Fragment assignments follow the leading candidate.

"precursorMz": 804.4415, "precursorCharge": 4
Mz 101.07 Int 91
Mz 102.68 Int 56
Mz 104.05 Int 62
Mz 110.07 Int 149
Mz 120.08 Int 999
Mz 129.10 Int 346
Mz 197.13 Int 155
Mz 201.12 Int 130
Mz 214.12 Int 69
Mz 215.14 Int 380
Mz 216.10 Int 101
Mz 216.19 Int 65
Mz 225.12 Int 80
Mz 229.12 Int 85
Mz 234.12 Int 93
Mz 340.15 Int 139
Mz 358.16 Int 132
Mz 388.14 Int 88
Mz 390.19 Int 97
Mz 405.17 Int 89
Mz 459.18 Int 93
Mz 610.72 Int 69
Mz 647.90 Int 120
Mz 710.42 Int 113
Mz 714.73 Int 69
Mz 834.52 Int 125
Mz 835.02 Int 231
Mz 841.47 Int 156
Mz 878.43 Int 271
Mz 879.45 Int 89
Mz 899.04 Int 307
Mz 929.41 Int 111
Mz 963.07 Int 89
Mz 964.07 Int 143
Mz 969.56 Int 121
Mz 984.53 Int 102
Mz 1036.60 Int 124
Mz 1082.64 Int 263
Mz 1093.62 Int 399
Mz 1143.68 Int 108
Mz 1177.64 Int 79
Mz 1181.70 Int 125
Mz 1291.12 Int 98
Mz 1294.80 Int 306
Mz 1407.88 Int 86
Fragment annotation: 710.42 [y7]; 841.47 [y8]; 969.56 [y9]; 1082.64 [y10]; 1181.70 [y11]; 1294.80 [y12]; 647.90 [y12++]; 1407.88 [y13]; 834.52 [y15++]; 899.04 [y16++]; 963.07 [y17++]; 1036.60 [y18++]; 1093.62 [y19++]; 358.16 [b3]; 929.41 [b9]; 129.10 [y1-H2O]; 225.12 [b2-H2O]; 340.15 [b3-H2O]; 215.14 [a2]; 201.12 [internal LD-CO]; 214.12 [internal VN]; 216.10 [internal NT]; 229.12 [internal LD]; 388.14 [internal NTDG]; 101.07 [Imm-Q]; 104.05 [Imm-M]; 110.07 [Imm-H]; 120.08 [Imm-F]; 835.02 [y15++ M+1]
Candidate: ELDINTDGAVNFQEFLILVIKMGVAAHKK at M+1 - 90%
Bonds covered: 14 of 28; Protein's organism: Homo sapiens; Precursor neutral mass: 3213.737 Da (M+1 peak)

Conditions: Species: Homo sapiens. Sample details: material: liver tissue; method: LC-MS/MS, Q Exactive HF. Cleavage enzyme: trypsin. Fragmentation used: HCD.